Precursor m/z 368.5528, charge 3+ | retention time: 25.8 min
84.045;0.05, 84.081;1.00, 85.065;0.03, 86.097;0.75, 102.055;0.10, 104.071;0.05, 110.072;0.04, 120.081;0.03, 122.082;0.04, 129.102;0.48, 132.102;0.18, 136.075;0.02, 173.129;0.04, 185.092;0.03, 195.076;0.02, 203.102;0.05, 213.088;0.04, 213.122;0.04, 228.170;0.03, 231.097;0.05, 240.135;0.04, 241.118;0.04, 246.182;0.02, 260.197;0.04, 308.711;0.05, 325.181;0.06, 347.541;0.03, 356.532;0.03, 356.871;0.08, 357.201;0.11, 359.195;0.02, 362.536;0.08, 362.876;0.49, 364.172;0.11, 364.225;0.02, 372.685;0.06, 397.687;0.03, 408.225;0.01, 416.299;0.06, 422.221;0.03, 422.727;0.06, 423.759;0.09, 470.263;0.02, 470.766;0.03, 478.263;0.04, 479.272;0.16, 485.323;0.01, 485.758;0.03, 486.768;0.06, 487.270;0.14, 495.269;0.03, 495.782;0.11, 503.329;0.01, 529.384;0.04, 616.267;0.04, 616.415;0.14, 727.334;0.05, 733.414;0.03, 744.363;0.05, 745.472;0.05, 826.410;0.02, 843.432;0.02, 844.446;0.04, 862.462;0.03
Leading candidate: KETESLRKI
Estimated confidence: 99%
Mass error: +1.8 ppm | Bond coverage: 7 of 8 | Precursor neutral mass: 1102.637 Da
Fragment annotation: 84.045: immonium E-18, 84.081: immonium K-17, 86.097: immonium L/I, 102.055: immonium E, 132.102: y1, 203.102: int(ET-28), 213.088: int(ET-18), 231.097: int(ET), 240.135: b2-18, 241.118: b2-17, 260.197: y2, 308.711: y5^2, 359.195: b3, 362.876: p-17^3, 364.225: y6-18^2, 416.299: y3, 422.727: b7^2, 423.759: y7^2, 478.263: b8-17^2, 479.272: y8-18^2, 485.323: int(SLRK), 529.384: y4, 616.415: y5, 844.446: b7

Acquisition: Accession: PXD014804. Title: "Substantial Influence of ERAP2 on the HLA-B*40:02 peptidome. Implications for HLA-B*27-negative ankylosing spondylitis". Sample species: Homo sapiens. Sample conditions: strain: HMy2.C1R transfected with HLA-B*40:02; material: B lymphoblastoid cells; extract: HLA class I-bound peptides (W6/32 immunoaffinity, acid elution). No digest: the peptides were measured without adding a protease. Mass spectrometer Q Exactive, fragmentation HCD.